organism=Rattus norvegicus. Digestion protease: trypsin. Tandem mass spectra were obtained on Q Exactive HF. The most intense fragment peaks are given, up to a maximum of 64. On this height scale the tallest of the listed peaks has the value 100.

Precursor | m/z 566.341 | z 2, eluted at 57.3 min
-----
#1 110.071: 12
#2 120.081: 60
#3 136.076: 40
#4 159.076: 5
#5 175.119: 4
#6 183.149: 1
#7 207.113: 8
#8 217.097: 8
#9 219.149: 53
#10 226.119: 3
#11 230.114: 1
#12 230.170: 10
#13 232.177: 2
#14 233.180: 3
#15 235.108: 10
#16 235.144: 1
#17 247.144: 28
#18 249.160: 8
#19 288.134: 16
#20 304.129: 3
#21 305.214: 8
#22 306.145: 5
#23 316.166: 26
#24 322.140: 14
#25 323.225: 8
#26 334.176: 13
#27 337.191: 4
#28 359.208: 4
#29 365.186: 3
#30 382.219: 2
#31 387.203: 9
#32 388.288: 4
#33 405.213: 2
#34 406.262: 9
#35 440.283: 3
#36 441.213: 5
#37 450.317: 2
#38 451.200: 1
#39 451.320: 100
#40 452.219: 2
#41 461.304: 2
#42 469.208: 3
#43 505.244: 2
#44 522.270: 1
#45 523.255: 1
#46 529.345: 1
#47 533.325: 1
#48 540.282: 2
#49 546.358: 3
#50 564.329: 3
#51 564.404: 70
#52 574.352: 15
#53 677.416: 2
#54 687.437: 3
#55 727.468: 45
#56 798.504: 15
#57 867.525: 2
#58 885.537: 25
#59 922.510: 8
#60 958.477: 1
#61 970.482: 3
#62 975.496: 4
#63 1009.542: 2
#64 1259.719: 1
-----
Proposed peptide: VFSAYIK(+304.21) (prob. 0.98)
PTMs: a TMTpro tag on K7
Elemental formula: C49[13C]7H87N9[15N]2O13
Theoretical neutral mass: 1130.6660 Da
Cleavages seen: 5 of 6
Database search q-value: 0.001
Protein: Actin-related protein 2/3 complex subunit 1A (Arpc1a, Q99PD4)
Organism: Rattus norvegicus
Ions assigned:
y1	451.32
y2	564.40
y3	727.47
y4	798.50
y5	885.54
b2	247.14
b3	334.18
b4	405.21
y5-H2O	867.53
b3-H2O	316.17
b4-H2O	387.20
a2	219.15
int(SA)	159.08
int(FS-CO)	207.11
int(FS-H2O)	217.10
int(FS)	235.11
int(FSA-H2O)	288.13
int(SAY-H2O)	304.13
int(FSA)	306.15
int(SAY)	322.14
int(FSAY)	469.21
immonium F	120.08
immonium Y	136.08
whole tag	305.21